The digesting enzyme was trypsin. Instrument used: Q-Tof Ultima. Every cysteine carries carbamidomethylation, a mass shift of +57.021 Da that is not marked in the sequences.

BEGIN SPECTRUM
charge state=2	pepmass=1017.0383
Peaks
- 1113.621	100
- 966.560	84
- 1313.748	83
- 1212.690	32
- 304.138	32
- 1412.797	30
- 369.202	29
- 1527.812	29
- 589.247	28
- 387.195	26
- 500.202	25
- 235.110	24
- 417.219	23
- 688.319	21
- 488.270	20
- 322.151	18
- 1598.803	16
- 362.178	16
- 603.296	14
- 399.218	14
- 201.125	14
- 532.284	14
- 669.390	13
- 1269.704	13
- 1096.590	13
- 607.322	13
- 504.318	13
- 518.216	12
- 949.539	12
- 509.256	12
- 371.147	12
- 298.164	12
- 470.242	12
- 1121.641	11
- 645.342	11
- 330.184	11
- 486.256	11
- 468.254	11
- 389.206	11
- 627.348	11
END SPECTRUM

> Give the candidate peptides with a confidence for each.
#1 SFSLADVTVFPTVAYLFR (99%)

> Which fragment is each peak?
201.125 = internal SL; 235.110 = b2; 304.138 = b3-18; 322.151 = b3; 387.195 = internal SLAD; 417.219 = b4-18; 488.270 = b5-18; 532.284 = internal PTVAY; 603.296 = b6-18; 669.390 = y5; 949.539 = y8-17; 966.560 = y8; 1096.590 = y9-17; 1113.621 = y9; 1212.690 = y10; 1313.748 = y11; 1412.797 = y12; 1527.812 = y13; 1598.803 = b15

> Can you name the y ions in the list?
y5, y8, y9, y10, y11, y12 and y13.